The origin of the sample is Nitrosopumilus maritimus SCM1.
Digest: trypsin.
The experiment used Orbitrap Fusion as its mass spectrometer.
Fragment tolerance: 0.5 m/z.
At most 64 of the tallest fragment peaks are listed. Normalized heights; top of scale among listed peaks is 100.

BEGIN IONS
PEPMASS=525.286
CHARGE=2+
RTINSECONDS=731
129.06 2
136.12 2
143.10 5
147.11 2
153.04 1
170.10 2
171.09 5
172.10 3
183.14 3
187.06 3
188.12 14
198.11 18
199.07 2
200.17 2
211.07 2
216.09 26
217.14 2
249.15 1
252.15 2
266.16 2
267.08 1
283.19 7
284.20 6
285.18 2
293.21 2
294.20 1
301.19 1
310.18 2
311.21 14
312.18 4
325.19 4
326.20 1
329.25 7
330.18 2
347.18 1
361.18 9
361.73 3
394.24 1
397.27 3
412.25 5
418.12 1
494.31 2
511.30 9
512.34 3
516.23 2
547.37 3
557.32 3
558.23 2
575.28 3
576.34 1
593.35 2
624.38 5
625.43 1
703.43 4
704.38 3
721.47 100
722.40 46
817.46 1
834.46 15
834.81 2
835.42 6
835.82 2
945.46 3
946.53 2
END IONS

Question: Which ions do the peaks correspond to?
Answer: 721.47 [y_6], 722.40 [y_6 M+1], 216.09 [b_2], 198.11 [b_2-H2O], 834.46 [y_7], 311.21 [b_3-H2O], 188.12 [a_2], 511.30 [y_4], 361.18 [y_6++], 329.25 [b_3], 624.38 [y_5], 703.43 [y_6-H2O], 512.34 [y_4 M+1], 397.27 [y_3], 129.06 [y_1-H2O]

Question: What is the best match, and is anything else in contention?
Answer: NTIPINSYK
Certainty: confident
Other candidates: none close

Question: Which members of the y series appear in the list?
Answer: y3, y4, y5, y6 and y7.

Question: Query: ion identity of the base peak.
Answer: Peak at m/z 721.47, assigned y_6: the last 6 residues (PINSYK), charge 1+.